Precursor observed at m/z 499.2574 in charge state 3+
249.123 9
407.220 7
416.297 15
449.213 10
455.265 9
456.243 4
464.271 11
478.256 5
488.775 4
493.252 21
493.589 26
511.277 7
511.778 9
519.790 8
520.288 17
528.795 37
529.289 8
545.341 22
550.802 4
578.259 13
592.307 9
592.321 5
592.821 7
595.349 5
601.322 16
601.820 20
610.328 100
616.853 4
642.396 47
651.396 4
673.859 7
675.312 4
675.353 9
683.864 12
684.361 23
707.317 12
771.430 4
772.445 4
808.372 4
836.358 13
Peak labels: {"249.123": "a2", "407.220": "y9 3+", "416.297": "y3", "449.213": "internal YER", "455.265": "y7-H2O 2+", "456.243": "y10 3+", "464.271": "y7 2+", "493.252": "precursor-H2O 3+", "493.589": "precursor-NH3 3+", "519.790": "y8-H2O 2+", "520.288": "y8-NH3 2+", "528.795": "y8 2+", "545.341": "y4", "578.259": "internal YERE", "601.322": "y9-H2O 2+", "601.820": "y9-NH3 2+", "610.328": "y9 2+", "642.396": "y5", "675.353": "y10-NH3 2+", "683.864": "y10 2+", "707.317": "b5-H2O", "771.430": "y6", "836.358": "b6-H2O"}
Assignment: EFYEREPELKR (99%)
PTMs: none; Formula: C67H102N18O21; Intensity explained: 80%; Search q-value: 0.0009; Precursor neutral mass: 1494.750 Da

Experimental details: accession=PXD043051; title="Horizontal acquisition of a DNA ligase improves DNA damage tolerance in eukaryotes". Taxon: Adineta vaga. Recorded for this sample: material: whole animal soluble protein extract. Enzyme used for proteolysis: trypsin. Measured on timsTOF Pro.